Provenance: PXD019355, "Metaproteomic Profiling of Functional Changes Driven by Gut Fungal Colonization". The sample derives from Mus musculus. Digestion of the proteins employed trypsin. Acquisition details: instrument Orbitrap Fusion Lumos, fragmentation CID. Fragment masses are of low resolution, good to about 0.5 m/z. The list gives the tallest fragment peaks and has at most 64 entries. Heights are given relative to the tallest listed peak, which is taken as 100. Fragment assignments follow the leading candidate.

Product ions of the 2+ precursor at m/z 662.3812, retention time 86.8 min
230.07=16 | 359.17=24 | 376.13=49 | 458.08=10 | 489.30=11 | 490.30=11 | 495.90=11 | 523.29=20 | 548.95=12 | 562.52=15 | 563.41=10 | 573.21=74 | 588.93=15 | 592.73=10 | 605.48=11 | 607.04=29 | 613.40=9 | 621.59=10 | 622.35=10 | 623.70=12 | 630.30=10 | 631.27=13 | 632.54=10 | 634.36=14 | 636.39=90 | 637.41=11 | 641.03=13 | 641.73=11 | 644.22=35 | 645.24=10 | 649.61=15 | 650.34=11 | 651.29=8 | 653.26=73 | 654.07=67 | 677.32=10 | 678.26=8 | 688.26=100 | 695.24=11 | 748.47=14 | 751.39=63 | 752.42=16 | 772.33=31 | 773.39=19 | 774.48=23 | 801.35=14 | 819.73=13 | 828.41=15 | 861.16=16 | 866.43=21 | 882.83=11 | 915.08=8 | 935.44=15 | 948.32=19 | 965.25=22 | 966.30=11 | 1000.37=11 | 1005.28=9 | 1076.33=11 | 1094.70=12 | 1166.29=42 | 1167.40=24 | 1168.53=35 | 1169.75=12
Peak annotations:
376.13 y1
523.29 y2
636.39 y3
751.39 y4
866.43 y5
359.17 b1
458.08 b2
573.21 b3
688.26 b4
801.35 b5
653.26 prec-H2O++
637.41 y3 13C
752.42 y4 13C
Likeliest peptide: [TMT6plex]-EVDDLFK[TMT6plex] - 99%
Error: -0.7 ppm | Intensity explained: 41% | Backbone bonds with an ion: 6 of 6 | Protein: Calmodulin-like protein 4 (Calml4, Q91WQ9) | Organism: Mus musculus | Observed mass: 1322.748 Da | Residues the ladder does not order: none